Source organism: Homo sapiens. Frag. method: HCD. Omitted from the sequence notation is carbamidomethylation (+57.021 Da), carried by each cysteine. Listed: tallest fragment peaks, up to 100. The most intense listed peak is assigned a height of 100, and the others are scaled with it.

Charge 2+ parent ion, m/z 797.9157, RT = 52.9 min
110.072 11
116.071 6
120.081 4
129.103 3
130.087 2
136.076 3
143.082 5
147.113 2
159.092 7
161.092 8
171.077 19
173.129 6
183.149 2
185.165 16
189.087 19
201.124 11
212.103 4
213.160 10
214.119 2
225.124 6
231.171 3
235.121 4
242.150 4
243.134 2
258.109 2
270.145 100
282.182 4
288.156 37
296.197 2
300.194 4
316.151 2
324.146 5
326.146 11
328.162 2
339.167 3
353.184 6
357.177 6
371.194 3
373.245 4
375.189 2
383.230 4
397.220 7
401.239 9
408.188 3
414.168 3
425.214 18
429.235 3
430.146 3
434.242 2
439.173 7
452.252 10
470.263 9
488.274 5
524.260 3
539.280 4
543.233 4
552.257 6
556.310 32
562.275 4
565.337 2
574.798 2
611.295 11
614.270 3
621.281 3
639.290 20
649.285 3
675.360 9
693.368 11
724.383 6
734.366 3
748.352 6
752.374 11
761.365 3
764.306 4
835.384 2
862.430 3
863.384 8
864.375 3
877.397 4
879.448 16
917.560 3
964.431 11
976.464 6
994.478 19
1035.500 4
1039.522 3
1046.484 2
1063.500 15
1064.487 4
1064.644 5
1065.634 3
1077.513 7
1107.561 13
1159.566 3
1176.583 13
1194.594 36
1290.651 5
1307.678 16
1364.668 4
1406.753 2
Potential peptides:
1) STVLSLDWHPNNVL, 99%
Modifications: none | Calculated mass: 1593.8151 Da | Precursor error: +1.1 ppm | Matched intensity: 65% | Observed mass: 1593.817 Da
Peaks accounted for: 110.072 is immonium H, 159.092 is immonium W, 161.092 is a2, 171.077 is b2-H2O, 173.129 is int(TV-CO), 189.087 is b2, 201.124 is int(TV), 212.103 is int(PN), 213.160 is y2-H2O, 214.119 is int(NV), 231.171 is y2, 235.121 is int(HP), 270.145 is b3-H2O, 282.182 is int(VLS-H2O), 288.156 is b3, 300.194 is int(VLS), 316.151 is int(SLD), 324.146 is int(WH), 326.146 is int(PNN), 328.162 is int(NNV), 373.245 is a4, 383.230 is b4-H2O, 401.239 is b4, 425.214 is int(PNNV), 429.235 is int(LSLD), 439.173 is int(DWH), 470.263 is b5-H2O, 488.274 is b5, 539.280 is y5-NH3, 552.257 is int(LDWH), 556.310 is y5, 693.368 is y6, 862.430 is y7-NH3, 879.448 is y7, 976.464 is y8-H2O, 994.478 is y8, 1039.522 is b9, 1107.561 is y9, 1176.583 is y10-H2O, 1194.594 is y10, 1290.651 is y11-NH3, 1307.678 is y11, 1364.668 is b12, 1406.753 is y12